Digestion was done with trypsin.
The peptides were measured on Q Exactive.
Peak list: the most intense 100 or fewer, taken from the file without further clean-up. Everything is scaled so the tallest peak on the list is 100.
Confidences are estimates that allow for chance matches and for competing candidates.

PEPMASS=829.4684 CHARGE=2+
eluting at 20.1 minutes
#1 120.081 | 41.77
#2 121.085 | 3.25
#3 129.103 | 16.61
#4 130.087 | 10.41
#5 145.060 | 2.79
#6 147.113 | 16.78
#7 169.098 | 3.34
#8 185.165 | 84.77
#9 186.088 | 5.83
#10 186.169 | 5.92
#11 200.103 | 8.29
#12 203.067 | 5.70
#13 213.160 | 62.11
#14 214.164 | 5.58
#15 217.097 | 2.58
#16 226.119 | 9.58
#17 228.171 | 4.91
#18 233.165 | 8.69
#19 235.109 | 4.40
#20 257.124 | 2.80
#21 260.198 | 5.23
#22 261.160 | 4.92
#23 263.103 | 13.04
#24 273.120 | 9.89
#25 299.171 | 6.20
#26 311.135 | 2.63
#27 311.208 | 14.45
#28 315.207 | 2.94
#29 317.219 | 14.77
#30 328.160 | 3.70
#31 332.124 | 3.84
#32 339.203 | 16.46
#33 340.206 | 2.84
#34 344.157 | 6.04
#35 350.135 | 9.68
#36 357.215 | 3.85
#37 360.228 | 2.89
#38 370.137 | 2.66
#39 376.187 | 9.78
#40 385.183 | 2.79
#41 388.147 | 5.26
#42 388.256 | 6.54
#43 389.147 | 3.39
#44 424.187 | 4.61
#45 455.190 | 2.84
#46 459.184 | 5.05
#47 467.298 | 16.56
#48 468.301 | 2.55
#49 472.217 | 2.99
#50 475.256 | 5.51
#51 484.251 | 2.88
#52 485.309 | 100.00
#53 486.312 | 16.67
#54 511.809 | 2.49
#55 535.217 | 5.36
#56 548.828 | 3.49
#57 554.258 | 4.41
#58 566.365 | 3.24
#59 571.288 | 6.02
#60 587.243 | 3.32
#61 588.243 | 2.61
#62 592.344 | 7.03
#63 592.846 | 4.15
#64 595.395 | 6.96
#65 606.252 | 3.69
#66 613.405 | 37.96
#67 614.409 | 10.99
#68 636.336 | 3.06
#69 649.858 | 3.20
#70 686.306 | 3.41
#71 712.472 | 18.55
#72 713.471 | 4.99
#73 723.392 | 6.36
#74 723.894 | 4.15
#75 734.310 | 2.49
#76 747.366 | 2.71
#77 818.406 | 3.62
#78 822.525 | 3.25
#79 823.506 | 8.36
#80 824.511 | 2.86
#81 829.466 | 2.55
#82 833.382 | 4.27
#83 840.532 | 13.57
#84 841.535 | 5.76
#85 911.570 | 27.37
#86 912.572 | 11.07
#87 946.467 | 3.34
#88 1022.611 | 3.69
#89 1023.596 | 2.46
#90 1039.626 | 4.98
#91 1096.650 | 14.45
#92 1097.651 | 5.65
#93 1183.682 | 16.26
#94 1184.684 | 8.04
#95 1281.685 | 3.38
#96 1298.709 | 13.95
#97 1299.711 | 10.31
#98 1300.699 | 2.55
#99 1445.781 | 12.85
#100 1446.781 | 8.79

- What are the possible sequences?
  VLFDSGQAQVKPAGLK
Probability correct: 0.99

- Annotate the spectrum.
  y1 +K 147.113
y2 +L 260.198
y3 +G 317.219
y4 +A 388.256
y5 +P 485.309
y6 +K 613.405
y7 +V 712.472
y8 +Q 840.532
y9 +A 911.570
y10 +Q 1039.626
y11 +G 1096.650
y11(2+) 548.828
y12 +S 1183.682
y12(2+) 592.344
y13 +D 1298.709
y13(2+) 649.858
y14 +F 1445.781
y14(2+) 723.392
b2 +VL 213.160
b3 +F 360.228
b4 +D 475.256
b7 +SGQ 747.366
b8 +A 818.406
b9 +Q 946.467
y1-H2O 129.103
y1-NH3 130.087
y8-NH3 823.506
y10-NH3(2+) 511.809
y13-NH3 1281.685
a2 185.165
p(2+) 829.466
internal SG 145.060
internal PA 169.098
internal GQ 186.088
internal QA 200.103
internal DS 203.067
internal PAG 226.119
internal VK 228.171
internal LF-CO 233.165
internal FD-CO 235.109
internal GQA 257.124
internal LF 261.160
internal FD 263.103
internal SGQ 273.120
internal AQV 299.171
internal QAQ 328.160
internal FDS-H2O 332.124
internal PAGL 339.203
internal SGQA 344.157
internal FDS 350.135
internal LFD 376.187
internal GQAQ 385.183
internal DSGQ 388.147
imm. F 120.081
imm. F 13C 121.085
a2 13C 186.169
b2 13C 214.164
internal PAGL 13C 340.206
y5 13C 486.312
y12(2+) 13C 592.846
y6 13C 614.409
y7 13C 713.471
y14(2+) 13C 723.894
y8-NH3 13C 824.511
y8 13C 841.535
y9 13C 912.572
y11 13C 1097.651
y12 13C 1184.684
y13 13C 1299.711
y14 13C 1446.781

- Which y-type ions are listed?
  y1, y2, y3, y4, y5, y6, y7, y8, y9, y10, y11, y12, y13 and y14.